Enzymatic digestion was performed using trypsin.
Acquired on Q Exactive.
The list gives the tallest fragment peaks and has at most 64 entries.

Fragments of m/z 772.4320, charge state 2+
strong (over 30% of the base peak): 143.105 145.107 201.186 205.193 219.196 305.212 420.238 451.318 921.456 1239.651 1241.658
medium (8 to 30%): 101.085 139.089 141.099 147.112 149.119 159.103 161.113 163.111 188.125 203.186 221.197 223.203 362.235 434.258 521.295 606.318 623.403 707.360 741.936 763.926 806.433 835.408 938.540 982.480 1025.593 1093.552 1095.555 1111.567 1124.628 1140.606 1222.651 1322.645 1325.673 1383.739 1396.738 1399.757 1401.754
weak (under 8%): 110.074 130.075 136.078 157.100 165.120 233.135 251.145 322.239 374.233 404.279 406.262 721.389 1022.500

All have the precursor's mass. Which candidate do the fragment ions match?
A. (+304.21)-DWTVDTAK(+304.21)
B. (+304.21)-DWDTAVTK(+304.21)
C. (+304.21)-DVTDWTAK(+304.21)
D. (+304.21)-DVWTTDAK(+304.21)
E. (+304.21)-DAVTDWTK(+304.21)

A, (+304.21)-DWTVDTAK(+304.21). Matched fragment ions of the b and y series: 11 for A, 6 for B, 7 for C, 6 for D and 5 for E.

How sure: very strong, 99%
Ion assignments: y1 451.32 | y3 623.40 | y6 938.54 | y7 1124.63 | b1 420.24 | b2 606.32 | b3 707.36 | b4 806.43 | b5 921.46 | b6 1022.50 | b7 1093.55 | precursor-NH3++ 763.93 | tag ion 305.21